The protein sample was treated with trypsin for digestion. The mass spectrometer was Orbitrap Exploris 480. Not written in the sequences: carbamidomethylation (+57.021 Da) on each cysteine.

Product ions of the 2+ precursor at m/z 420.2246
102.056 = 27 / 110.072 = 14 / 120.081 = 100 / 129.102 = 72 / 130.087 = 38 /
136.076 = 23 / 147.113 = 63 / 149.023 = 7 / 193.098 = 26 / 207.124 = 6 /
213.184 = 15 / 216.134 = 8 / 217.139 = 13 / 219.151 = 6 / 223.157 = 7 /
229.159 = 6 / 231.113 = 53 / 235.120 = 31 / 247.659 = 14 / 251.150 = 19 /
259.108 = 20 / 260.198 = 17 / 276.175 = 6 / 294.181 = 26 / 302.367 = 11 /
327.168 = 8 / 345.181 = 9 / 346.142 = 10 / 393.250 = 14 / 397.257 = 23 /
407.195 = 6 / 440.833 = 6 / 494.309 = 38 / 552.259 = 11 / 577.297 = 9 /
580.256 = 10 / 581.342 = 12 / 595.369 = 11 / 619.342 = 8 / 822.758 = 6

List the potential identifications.
* (-17.03)-QFSPHIK	99%

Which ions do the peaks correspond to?
147.113 is y1; 260.198 is y2; 397.257 is y3; 494.309 is y4; 247.659 is y4²⁺; 581.342 is y5; 259.108 is b2; 346.142 is b3; 580.256 is b5; 129.102 is y1-H2O; 130.087 is y1-NH3; 231.113 is a2; 552.259 is a5; 207.124 is PH-CO internal; 223.157 is HI-CO internal; 235.120 is PH internal; 251.150 is HI internal; 110.072 is immonium H; 120.081 is immonium F